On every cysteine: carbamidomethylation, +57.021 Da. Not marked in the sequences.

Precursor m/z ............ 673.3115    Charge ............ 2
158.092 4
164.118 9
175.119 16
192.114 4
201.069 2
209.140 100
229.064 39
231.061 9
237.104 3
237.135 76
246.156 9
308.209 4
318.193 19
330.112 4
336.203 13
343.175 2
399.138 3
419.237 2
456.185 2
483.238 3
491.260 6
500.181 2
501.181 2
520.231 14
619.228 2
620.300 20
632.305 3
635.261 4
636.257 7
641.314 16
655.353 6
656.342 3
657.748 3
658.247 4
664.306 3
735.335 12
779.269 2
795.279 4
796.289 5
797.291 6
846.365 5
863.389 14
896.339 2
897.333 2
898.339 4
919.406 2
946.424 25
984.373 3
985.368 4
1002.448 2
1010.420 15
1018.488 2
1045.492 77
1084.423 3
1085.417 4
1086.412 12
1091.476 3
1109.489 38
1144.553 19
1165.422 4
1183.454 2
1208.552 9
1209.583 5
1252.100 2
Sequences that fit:
#1 HVVM[Oxidation]QDESTQR (near certain, 99%)
Modifications: oxidation on M4 | Calculated mass: 1344.6092 Da | Matched intensity: 71% | Cleavages seen: 8 of 10 | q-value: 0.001 | Neutral mass: 1344.608 Da | Residues the ladder does not order: S8-Q10
Fragment ions:
- 158.092: y1-NH3
- 175.119: y1
- 209.140: a2
- 237.135: b2
- 308.209: a3
- 318.193: b3-H2O
- 336.203: b3
- 419.237: b4-CH4SO
- 483.238: b4
- 491.260: y4
- 620.300: y5
- 641.314: p-CH4SO²⁺
- 664.306: p-H2O²⁺
- 735.335: y6
- 846.365: y7-NH3
- 863.389: y7
- 946.424: y8-CH4SO
- 1010.420: y8
- 1045.492: y9-CH4SO
- 1091.476: y9-H2O
- 1109.489: y9
- 1144.553: y10-CH4SO
- 1208.552: y10

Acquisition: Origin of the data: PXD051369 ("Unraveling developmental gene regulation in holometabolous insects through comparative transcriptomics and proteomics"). The sample was obtained from Bombyx mori. Proteins were cut into peptides with trypsin. The peptide ions were fragmented by HCD; the mass spectrometer was Orbitrap Exploris 480.